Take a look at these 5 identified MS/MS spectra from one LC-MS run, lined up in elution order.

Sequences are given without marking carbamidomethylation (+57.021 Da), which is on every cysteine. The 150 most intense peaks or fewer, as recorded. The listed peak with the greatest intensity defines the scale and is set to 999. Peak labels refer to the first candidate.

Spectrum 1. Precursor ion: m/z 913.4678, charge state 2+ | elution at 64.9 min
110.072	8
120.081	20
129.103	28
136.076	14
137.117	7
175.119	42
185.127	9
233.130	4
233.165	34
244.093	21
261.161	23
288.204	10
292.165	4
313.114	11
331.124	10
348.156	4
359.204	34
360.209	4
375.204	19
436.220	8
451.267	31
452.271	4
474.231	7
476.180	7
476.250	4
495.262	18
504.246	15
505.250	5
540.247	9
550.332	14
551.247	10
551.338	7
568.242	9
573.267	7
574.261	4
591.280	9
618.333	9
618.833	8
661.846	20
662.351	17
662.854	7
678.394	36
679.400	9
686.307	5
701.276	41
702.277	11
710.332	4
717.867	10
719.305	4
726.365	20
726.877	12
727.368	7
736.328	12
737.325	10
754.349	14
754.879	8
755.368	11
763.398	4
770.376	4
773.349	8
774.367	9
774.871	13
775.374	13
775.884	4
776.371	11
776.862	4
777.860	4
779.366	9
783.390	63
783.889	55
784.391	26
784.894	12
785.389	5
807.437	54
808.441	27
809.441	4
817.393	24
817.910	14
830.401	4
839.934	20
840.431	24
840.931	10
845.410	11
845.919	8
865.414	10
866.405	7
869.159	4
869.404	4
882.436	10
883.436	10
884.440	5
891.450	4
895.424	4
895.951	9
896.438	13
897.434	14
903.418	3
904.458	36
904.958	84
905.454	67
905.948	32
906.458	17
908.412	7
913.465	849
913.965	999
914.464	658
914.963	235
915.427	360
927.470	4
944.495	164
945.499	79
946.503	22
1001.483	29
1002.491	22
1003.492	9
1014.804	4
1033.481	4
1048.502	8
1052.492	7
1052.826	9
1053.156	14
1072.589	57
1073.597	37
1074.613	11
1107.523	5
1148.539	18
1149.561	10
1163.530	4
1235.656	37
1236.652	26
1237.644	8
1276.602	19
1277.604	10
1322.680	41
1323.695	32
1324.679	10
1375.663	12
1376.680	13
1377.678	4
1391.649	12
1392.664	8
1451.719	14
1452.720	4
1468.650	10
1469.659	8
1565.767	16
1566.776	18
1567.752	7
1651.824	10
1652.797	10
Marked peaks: 110.072 = immonium H, 120.081 = immonium F, 136.076 = immonium Y, 175.119 = y1, 233.165 = a2, 244.093 = int(NE), 261.161 = b2, 288.204 = y2, 292.165 = int(YK), 313.114 = int(NES-H2O), 331.124 = int(NES), 375.204 = b3, 451.267 = y3, 452.271 = y3 iso1, 476.250 = a4, 504.246 = b4, 505.250 = b4 iso1, 550.332 = y4, 551.338 = y4 iso1, 573.267 = b5-H2O, 574.261 = b5-NH3, 591.280 = b5, 618.333 = y9++, 618.833 = y9++ iso1, 661.846 = y10++, 662.351 = y10++ iso1, 662.854 = y10++ iso2, 678.394 = y5, 679.400 = y5 iso1, 717.867 = y11-NH3++, 726.365 = y11++, 736.328 = b6-H2O, 737.325 = b6-H2O iso1, 754.349 = b6, 774.871 = y12-NH3++, 775.374 = y12-NH3++ iso1, 783.390 = y12++, 783.889 = y12++ iso1, 784.391 = y12++ iso2, 784.894 = y12++ iso3, 807.437 = y6, 808.441 = y6 iso1, 809.441 = y6 iso2, 817.393 = b13-H2O++, 817.910 = b13-NH3++, 839.934 = y13++, 840.431 = y13++ iso1, 840.931 = y13++ iso2, 865.414 = b7-NH3, 882.436 = b7, 883.436 = b7 iso1, 884.440 = b7 iso2, 904.458 = precursor-H2O++, 904.958 = precursor-NH3++, 905.454 = precursor-NH3++ iso1, 905.948 = precursor-NH3++ iso2, 913.465 = precursor++, 913.965 = precursor++ iso1, 914.464 = precursor++ iso2, 914.963 = precursor++ iso3, 927.470 = y7-NH3, 944.495 = y7, 945.499 = y7 iso1, 946.503 = y7 iso2, 1001.483 = b8-H2O, 1002.491 = b8-H2O iso1, 1003.492 = b8-H2O iso2, 1072.589 = y8, 1073.597 = y8 iso1, 1148.539 = b9, 1235.656 = y9, 1236.652 = y9 iso1, 1276.602 = b10, 1277.604 = b10 iso1, 1322.680 = y10, 1323.695 = y10 iso1, 1375.663 = b11, 1451.719 = y11, 1452.720 = y11 iso1, 1565.767 = y12, 1566.776 = y12 iso1, 1651.824 = b13
Assignment: FLNESYKHEQVYIR
Reliability: 0.99
Next best: nothing close
Molecular formula: C84H124N22O24; Theoretical neutral mass: 1824.9159 Da; Measured neutral mass: 1824.921 Da

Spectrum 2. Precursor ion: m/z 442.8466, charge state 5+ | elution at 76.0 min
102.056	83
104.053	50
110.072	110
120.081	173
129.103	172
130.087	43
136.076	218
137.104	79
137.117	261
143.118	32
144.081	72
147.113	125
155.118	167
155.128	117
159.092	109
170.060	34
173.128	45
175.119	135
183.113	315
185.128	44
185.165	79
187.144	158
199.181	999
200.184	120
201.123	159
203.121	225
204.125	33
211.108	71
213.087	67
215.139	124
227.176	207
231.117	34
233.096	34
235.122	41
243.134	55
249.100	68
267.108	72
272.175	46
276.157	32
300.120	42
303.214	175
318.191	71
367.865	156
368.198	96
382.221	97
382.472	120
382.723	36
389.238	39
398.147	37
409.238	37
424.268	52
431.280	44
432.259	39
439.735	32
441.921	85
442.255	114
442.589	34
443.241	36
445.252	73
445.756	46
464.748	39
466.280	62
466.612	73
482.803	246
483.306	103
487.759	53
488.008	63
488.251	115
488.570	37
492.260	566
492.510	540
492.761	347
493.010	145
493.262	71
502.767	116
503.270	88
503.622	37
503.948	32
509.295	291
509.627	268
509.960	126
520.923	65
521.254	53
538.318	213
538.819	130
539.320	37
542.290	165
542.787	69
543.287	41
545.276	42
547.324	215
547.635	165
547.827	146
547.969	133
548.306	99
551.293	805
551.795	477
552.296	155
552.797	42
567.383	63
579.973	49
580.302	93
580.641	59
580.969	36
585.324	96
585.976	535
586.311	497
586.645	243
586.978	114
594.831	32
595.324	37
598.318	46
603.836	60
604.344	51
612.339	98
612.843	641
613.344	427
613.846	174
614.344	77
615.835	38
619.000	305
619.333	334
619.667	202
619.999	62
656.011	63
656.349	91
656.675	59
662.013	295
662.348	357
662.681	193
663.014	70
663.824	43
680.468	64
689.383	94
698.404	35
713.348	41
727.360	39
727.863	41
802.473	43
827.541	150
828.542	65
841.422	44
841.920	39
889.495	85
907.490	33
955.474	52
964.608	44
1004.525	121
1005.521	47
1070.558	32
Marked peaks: 102.056 = immonium E, 120.081 = immonium F, 136.076 = immonium Y, 175.119 = y1, 199.181 = a2, 200.184 = a2 iso1, 227.176 = b2, 303.214 = y2, 432.259 = y3, 466.280 = y10+++, 466.612 = y10+++ iso1, 509.295 = y11+++, 509.627 = y11+++ iso1, 509.960 = y11+++ iso2, 547.635 = y12+++, 547.969 = y12+++ iso1, 548.306 = y12+++ iso2, 585.976 = y13+++, 586.311 = y13+++ iso1, 586.645 = y13+++ iso2, 586.978 = y13+++ iso3, 595.324 = y4, 619.000 = y14+++, 619.333 = y14+++ iso1, 619.667 = y14+++ iso2, 619.999 = y14+++ iso3, 662.013 = y15+++, 662.348 = y15+++ iso1, 662.681 = y15+++ iso2, 663.014 = y15+++ iso3
Assignment: LIEVDDERKLRTFYEKR
Reliability: 0.99
Next best: nothing close
Molecular formula: C98H160N28O30; Theoretical neutral mass: 2209.1855 Da; Measured neutral mass: 2209.197 Da

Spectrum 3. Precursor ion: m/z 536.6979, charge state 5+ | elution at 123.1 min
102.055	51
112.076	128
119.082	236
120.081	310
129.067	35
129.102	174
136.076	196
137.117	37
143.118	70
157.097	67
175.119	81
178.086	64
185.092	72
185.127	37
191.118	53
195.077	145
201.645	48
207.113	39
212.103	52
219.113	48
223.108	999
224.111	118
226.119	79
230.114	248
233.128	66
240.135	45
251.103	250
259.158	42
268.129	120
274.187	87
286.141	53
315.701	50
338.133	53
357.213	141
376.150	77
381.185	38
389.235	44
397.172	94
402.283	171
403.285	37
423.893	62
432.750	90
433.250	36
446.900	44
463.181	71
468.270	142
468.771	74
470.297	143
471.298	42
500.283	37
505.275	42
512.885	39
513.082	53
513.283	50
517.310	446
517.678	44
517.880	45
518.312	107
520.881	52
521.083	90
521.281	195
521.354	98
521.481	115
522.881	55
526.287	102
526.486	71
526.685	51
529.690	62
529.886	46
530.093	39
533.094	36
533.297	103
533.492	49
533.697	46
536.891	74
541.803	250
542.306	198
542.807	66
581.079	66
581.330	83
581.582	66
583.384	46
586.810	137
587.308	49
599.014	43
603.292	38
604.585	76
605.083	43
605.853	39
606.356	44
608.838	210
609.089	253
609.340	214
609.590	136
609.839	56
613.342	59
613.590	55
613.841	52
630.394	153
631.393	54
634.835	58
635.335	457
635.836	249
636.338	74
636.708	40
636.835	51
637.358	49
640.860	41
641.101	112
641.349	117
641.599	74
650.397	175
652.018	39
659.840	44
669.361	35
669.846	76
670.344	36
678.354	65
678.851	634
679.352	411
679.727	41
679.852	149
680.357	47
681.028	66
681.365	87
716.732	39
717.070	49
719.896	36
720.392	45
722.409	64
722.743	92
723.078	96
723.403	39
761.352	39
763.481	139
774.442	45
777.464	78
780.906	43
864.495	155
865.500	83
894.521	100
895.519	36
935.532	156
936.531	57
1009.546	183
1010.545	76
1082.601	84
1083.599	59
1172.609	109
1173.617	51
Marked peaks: 102.055 = immonium E, 120.081 = immonium F, 175.119 = y1, 201.645 = y3++, 259.158 = y4++, 274.187 = y2, 315.701 = y5++, 357.213 = int(IDK), 389.235 = y6++, 402.283 = y3, 403.285 = y3 iso1, 432.750 = y7++, 433.250 = y7++ iso1, 468.270 = y8++, 468.771 = y8++ iso1, 500.283 = y4-NH3, 505.275 = b8-H2O++, 517.310 = y4, 518.312 = y4 iso1, 533.094 = precursor-H2O^5, 533.297 = precursor-H2O^5 iso1, 533.492 = precursor-H2O^5 iso2, 533.697 = precursor-H2O^5 iso3, 541.803 = y9++, 542.306 = y9++ iso1, 542.807 = y9++ iso2, 605.853 = y10++, 606.356 = y10++ iso1, 630.394 = y5, 631.393 = y5 iso1, 669.361 = b11-H2O++, 669.846 = b11-NH3++, 670.344 = b11-NH3++ iso1, 719.896 = y12++, 720.392 = y12++ iso1, 777.464 = y6, 864.495 = y7, 865.500 = y7 iso1, 935.532 = y8, 936.531 = y8 iso1, 1082.601 = y9, 1083.599 = y9 iso1
Assignment: [Acetyl]-TQEKEQIKTLNNKFASFIDKVR
Reliability: 0.85
Next best: nothing close
Molecular formula: C119H195N33O37; Theoretical neutral mass: 2678.4392 Da; Measured neutral mass: 2678.453 Da

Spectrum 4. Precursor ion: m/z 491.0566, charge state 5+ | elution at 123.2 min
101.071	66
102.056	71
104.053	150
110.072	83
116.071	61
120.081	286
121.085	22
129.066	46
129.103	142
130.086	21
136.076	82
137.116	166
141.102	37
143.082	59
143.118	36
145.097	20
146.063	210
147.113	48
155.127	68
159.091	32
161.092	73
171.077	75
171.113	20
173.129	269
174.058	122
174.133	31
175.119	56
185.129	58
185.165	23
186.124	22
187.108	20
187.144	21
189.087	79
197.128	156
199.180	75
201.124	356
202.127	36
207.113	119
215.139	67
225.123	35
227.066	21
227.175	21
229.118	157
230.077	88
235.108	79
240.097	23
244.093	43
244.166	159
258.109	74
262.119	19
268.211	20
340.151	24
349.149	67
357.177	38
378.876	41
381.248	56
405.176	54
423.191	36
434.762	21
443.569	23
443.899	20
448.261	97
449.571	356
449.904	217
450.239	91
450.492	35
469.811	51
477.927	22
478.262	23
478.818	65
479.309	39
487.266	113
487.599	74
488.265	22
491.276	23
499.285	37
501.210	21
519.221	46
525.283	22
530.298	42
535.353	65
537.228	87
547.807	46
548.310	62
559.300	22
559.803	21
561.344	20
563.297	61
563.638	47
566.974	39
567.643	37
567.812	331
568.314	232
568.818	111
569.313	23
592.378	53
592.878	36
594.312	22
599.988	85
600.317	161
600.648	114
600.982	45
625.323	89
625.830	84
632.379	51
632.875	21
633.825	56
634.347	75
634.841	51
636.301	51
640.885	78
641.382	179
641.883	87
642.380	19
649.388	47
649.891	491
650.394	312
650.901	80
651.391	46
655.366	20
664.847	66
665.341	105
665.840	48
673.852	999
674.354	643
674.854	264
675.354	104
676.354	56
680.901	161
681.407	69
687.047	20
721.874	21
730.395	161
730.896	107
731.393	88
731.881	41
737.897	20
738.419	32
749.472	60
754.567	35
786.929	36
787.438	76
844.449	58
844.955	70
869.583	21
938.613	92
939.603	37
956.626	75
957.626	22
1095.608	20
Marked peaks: 101.071 = immonium Q, 102.056 = immonium E, 110.072 = immonium H, 120.081 = immonium F, 121.085 = immonium F iso1, 136.076 = immonium Y, 161.092 = a2, 171.077 = b2-H2O, 175.119 = y1, 189.087 = b2, 258.109 = b3-H2O, 349.149 = int(SFN), 357.177 = int(QDL), 378.876 = y8+++, 405.176 = b4-H2O, 423.191 = b4, 434.762 = y6++, 449.571 = y10+++, 449.904 = y10+++ iso1, 450.239 = y10+++ iso2, 487.266 = y11+++, 487.599 = y11+++ iso1, 499.285 = y7++, 519.221 = b5-H2O, 537.228 = b5, 559.300 = y8-NH3++, 559.803 = y8-NH3++ iso1, 563.297 = y13+++, 567.812 = y8++, 568.314 = y8++ iso1, 568.818 = y8++ iso2, 625.323 = y9++, 625.830 = y9++ iso1, 636.301 = b6, 664.847 = y10-H2O++, 665.341 = y10-NH3++, 665.840 = y10-NH3++ iso1, 673.852 = y10++, 674.354 = y10++ iso1, 674.854 = y10++ iso2, 675.354 = y10++ iso3, 721.874 = y11-NH3++, 730.395 = y11++, 730.896 = y11++ iso1, 731.393 = y11++ iso2, 786.929 = y12++, 844.449 = y13++, 844.955 = y13++ iso1
Assignment: STSFNVQDLLPDHEYKFRVR
Reliability: 0.99
Next best: nothing close
Molecular formula: C110H167N31O33; Theoretical neutral mass: 2450.2343 Da; Measured neutral mass: 2450.247 Da

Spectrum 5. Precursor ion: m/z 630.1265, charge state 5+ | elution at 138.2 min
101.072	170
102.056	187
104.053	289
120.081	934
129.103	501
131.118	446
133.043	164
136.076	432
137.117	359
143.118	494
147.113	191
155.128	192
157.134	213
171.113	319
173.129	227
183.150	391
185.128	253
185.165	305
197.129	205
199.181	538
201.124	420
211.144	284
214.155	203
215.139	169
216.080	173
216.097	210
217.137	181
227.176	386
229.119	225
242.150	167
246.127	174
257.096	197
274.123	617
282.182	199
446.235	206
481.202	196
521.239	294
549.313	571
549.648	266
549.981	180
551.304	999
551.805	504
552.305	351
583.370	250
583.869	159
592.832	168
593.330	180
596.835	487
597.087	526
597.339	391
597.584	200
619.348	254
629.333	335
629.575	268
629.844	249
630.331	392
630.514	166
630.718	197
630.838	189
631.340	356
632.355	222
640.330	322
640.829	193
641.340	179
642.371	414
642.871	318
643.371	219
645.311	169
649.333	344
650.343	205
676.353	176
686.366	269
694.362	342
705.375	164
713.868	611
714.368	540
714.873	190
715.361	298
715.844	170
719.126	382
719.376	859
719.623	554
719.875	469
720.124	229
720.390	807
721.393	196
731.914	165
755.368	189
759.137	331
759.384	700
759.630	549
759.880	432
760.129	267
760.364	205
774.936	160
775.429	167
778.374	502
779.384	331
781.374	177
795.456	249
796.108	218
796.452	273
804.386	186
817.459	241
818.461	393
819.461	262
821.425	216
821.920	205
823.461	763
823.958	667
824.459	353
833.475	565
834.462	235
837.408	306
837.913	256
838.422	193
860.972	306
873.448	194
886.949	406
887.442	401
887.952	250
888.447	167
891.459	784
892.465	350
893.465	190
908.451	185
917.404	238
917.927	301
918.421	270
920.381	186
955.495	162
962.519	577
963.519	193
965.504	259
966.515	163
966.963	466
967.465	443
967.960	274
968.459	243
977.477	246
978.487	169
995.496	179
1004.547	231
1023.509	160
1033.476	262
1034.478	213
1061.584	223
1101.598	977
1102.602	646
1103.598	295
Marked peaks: 101.072 = immonium Q, 102.056 = immonium E, 104.053 = immonium M, 120.081 = immonium F, 129.103 = y1-H2O, 133.043 = immonium C(cam), 147.113 = y1, 246.127 = a2, 274.123 = b2, 446.235 = y7++, 521.239 = y4, 551.304 = y9++, 551.805 = y9++ iso1, 552.305 = y9++ iso2, 649.333 = y5, 760.364 = y6-H2O, 778.374 = y6, 779.384 = y6 iso1, 873.448 = y7-H2O, 891.459 = y7, 892.465 = y7 iso1, 893.465 = y7 iso2, 1004.547 = y8, 1023.509 = b17++, 1101.598 = y9, 1102.602 = y9 iso1, 1103.598 = y9 iso2
Assignment: ICMNEDPAKRPKFDMIVPILEKMQDK
Reliability: 0.90
Next best: nothing close
Molecular formula: C137H228N36O40S4; Theoretical neutral mass: 3145.5796 Da; Measured neutral mass: 3145.596 Da

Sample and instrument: The sample was sourced from Homo sapiens. Protease for the digest: trypsin. Fragmentation | HCD.